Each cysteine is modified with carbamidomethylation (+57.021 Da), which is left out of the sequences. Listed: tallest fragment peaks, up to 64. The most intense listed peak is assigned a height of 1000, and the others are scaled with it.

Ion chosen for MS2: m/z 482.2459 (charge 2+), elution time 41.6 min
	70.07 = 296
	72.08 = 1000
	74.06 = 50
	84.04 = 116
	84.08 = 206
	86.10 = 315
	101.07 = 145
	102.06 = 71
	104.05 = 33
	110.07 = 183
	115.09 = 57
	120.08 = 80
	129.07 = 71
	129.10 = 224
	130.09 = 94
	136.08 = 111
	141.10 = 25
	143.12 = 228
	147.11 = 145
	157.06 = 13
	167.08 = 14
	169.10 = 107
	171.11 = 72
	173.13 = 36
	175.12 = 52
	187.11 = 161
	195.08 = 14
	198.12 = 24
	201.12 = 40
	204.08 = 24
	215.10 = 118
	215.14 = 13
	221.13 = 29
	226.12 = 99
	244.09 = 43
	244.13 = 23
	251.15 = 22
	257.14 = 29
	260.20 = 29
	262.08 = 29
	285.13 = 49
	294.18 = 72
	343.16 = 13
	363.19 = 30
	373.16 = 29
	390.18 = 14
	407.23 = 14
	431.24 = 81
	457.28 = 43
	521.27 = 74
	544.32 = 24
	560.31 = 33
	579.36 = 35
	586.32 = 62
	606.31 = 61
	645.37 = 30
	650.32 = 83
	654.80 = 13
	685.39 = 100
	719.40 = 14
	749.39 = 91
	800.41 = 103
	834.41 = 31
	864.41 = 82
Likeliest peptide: VDVENM(+15.99)IK
Assignment confidence: confident
Calculated monoisotopic mass: 962.4743 Da
Mass error: +3.1 ppm
Matched intensity: 57%
Backbone bonds with an ion: 7 of 7
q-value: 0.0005
From protein: MMEL1 (MEDL_17309, A0A8S3R7I6)
Residues: 462-469
Species: Mytilus edulis
Observed mass: 962.477 Da
Order taken from the database: none
Marked peaks: [(72.08, "imm(V)"), (84.04, "imm(E-H2O)"), (84.08, "imm(K-NH3)"), (86.10, "imm(L/I)"), (102.06, "imm(E)"), (104.05, "imm(M)"), (129.10, "y1-H2O"), (130.09, "y1-NH3"), (147.11, "y1"), (187.11, "a2"), (215.10, "b2"), (260.20, "y2"), (343.16, "int VEN"), (407.23, "y3"), (457.28, "y4-CH4SO"), (521.27, "y4"), (586.32, "y5-CH4SO"), (650.32, "y5"), (685.39, "y6-CH4SO"), (749.39, "y6"), (800.41, "y7-CH4SO"), (864.41, "y7")]

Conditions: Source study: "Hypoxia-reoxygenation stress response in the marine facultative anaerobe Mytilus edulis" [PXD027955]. The sample was sourced from Mytilus edulis. The protease here was trypsin. Measurements were performed with Q Exactive as the instrument.